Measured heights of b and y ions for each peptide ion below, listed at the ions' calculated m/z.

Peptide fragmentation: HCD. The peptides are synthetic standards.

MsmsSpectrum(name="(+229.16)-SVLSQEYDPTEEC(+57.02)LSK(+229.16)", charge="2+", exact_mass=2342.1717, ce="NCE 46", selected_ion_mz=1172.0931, mz_values=[317.202, 376.276, 416.271, 463.308, 529.355, 576.392, 616.387, 736.422, 744.445, 865.465, 873.488, 1151.578, 1192.608], intensity_values=[100, 15, 57, 14, 25, 4, 12, 3, 6, 1, 5, 2, 1], ann=["b(1)", "y(1)", "b(2)", "y(2)", "b(3)", "y(3)", "b(4)", "y(4)", "b(5)", "y(5)", "b(6)", "b(8)", "y(8)"])

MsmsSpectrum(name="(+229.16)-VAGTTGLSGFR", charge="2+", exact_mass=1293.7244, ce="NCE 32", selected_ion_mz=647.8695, mz_values=[175.119, 322.187, 329.239, 379.209, 400.276, 457.297, 466.241, 558.345, 579.325, 636.346, 659.393, 716.414, 737.394, 829.498, 838.442, 895.463, 916.530, 966.500, 973.552], intensity_values=[50, 3, 58, 3, 28, 6, 7, 13, 5, 11, 12, 30, 12, 28, 7, 38, 16, 100, 21], ann=["y(1)", "y(2)", "b(1)", "y(3)", "b(2)", "b(3)", "y(4)", "b(4)", "y(5)", "y(6)", "b(5)", "b(6)", "y(7)", "b(7)", "y(8)", "y(9)", "b(8)", "y(10)", "b(9)"])

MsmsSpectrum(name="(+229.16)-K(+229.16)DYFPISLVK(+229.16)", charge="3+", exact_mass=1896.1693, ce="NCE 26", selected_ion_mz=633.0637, mz_values=[351.731, 475.344, 506.797, 611.865, 675.460, 885.597], intensity_values=[67, 33, 100, 67, 67, 67], ann=["b(2)²⁺", "y(2)", "b(4)²⁺", "b(6)²⁺", "y(4)", "y(6)"])

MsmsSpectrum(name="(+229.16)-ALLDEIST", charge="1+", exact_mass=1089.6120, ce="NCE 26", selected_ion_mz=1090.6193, mz_values=[301.207, 414.291, 527.375, 642.402, 771.445, 790.419, 884.529, 971.561], intensity_values=[10, 18, 25, 57, 80, 1, 100, 46], ann=["b(1)", "b(2)", "b(3)", "b(4)", "b(5)", "y(7)", "b(6)", "b(7)"])

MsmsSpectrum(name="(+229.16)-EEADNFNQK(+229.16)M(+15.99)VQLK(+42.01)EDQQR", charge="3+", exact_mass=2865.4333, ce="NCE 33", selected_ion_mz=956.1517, mz_values=[175.119, 303.178, 359.213, 431.236, 488.255, 546.263, 559.292, 674.319, 675.306, 767.899, 788.362, 841.416, 845.411, 890.951, 909.491, 954.980, 958.495, 966.512, 1011.522, 1049.474, 1086.554, 1096.575, 1097.068, 1177.532, 1185.622, 1218.609, 1254.621, 1332.658], intensity_values=[26, 6, 23, 100, 21, 20, 7, 49, 28, 21, 9, 5, 13, 6, 6, 6, 10, 2, 4, 5, 8, 2, 7, 4, 6, 4, 2, 2], ann=["y(1)", "y(2)", "b(1)", "y(3)", "b(2)", "y(4)", "b(3)", "b(4)", "y(5)", "b(9)²⁺", "b(5)", "b(10)²⁺", "y(6)", "b(11)²⁺", "y(12)²⁺", "b(12)²⁺", "y(7)", "y(13)²⁺", "b(13)²⁺", "b(7)", "y(8)", "b(14)²⁺", "y(15)²⁺", "b(8)", "y(9)", "b(16)²⁺", "y(18)²⁺", "y(10)"])

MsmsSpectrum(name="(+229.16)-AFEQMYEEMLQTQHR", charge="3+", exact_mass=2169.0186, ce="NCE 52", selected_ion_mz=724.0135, mz_values=[175.119, 301.207, 312.178, 440.236, 448.276, 541.284, 577.318, 669.343, 705.377, 782.427, 836.417, 913.467, 999.481, 1128.523], intensity_values=[48, 74, 10, 5, 66, 9, 100, 9, 81, 6, 18, 3, 3, 1], ann=["y(1)", "b(1)", "y(2)", "y(3)", "b(2)", "y(4)", "b(3)", "y(5)", "b(4)", "y(6)", "b(5)", "y(7)", "b(6)", "b(7)"])